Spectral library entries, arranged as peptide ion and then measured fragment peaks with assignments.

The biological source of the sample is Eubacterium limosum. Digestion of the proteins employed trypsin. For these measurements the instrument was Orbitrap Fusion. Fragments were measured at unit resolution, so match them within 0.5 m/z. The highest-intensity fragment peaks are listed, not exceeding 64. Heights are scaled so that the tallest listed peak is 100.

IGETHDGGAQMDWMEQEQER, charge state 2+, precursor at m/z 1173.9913
432.4 9 y3
635.3 8 b6-H2O
653.3 20 b6
672.2 12
689.3 16 y5
760.6 10
800.6 6 y6-H2O
818.4 10 y6
826.6 8
827.6 13
828.4 7
838.4 16 b9
949.5 16 y7
961.7 20
966.4 10 b10
973.8 14
974.6 7
999.8 18
1000.6 19
1024.7 31 y17++
1037.3 10
1058.3 15
1064.8 7
1077.7 7
1086.8 8
1089.2 10 y18++
1097.6 10 b11
1117.5 9 y8-H2O or y19++
1129.7 7
1135.5 100 y8
1136.6 19 y8 M+1
1139.5 7
1142.9 15
1154.9 11
1156.5 36
1157.5 14
1165.3 36 prec-H2O++
1212.6 47 b12
1213.4 8 b12 M+1
1227.5 10
1250.6 29 y9
1251.7 19 y9 M+1
1270.7 11
1381.6 32 y10
1382.8 8 y10 M+1
1398.4 15
1491.8 7 y11-H2O
1492.7 15 y11-NH3
1493.6 8 y11-NH3 M+1
1509.8 11 y11
1519.8 78
1520.8 71
1521.9 19
1529.5 10
1580.8 19 y12
1581.7 10 y12 M+1
1586.9 21
1653.7 7
1658.8 15 b15
1694.8 55 y14
1695.8 26 y14 M+1
1810.0 37 y15
1810.9 16 y15 M+1
1915.8 11 b17
Confidence: secure

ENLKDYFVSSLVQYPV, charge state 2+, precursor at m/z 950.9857
378.3 12 y3
506.3 8 y4
591.4 8
615.6 9
678.4 19
703.4 9
704.5 11
705.6 9
762.4 6 b13++
763.0 9
766.4 8
776.5 8
785.4 10
794.8 8
830.0 8
834.8 9
835.6 19
843.9 28 b14++
844.6 20
857.7 11
892.5 32 y8
893.6 15 y8 M+1
910.5 17 b7
911.4 7 b7 M+1
924.3 18
930.1 11
930.8 10
933.6 100
934.5 30
936.5 9
942.2 18 prec-H2O++
991.5 31 y9
992.5 13
1009.6 29 b8
1010.6 21 b8 M+1
1020.6 8
1030.8 7
1034.8 26
1035.5 9
1062.2 6
1063.2 15
1096.6 9 b9
1111.2 8
1119.3 7
1120.1 9
1153.8 8
1154.8 6
1219.4 12
1285.8 10
1287.0 7
1296.8 9 b11
1297.8 9
1395.8 21 b12
1396.8 15 b12 M+1
1506.7 9 b13-NH3
1523.8 32 b13
1524.8 15 b13 M+1
1525.8 10
1668.8 11 b14-H2O
1669.8 10
1670.9 8
1686.9 46 b14
1687.9 40 b14 M+1
1688.8 20
Confidence: secure

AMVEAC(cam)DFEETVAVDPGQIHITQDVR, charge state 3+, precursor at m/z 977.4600
587.3 10
632.4 32 y11++
633.0 34
690.1 48 y12++
691.0 11
739.6 8 y13++
775.2 34 y14++
776.0 7
824.7 9 y15++
852.5 100
853.4 63
854.3 11
868.6 5 y7
875.6 13
904.7 6
909.9 11
910.6 28
911.3 7
924.7 7
939.8 9 y17++
940.5 5
942.7 5
943.8 10
951.6 10
952.7 5
968.7 6
990.6 8
1003.7 9
1004.6 10
1077.8 11 y19++
1084.7 9
1085.6 19
1086.6 7
1101.7 11
1102.6 71
1103.6 42
1104.6 14
1105.5 5
1135.4 20 y20++
1136.2 5
1182.4 5 b10
1215.4 35 y21++
1216.3 33
1217.4 5
1250.9 41 y22++
1251.7 26
1252.6 8
1263.7 10 y11
1264.6 9 y11 M+1
1315.5 32 y23++
1316.1 26
1316.8 5
1329.4 5 b24++
1364.8 21 y24++
1365.6 15
1367.7 10
1368.8 5
1453.7 5 b13
1466.7 5
1534.7 5 b14-H2O
1552.7 10 b14
1553.7 10 b14 M+1
1668.0 5
1668.9 5
Confidence: secure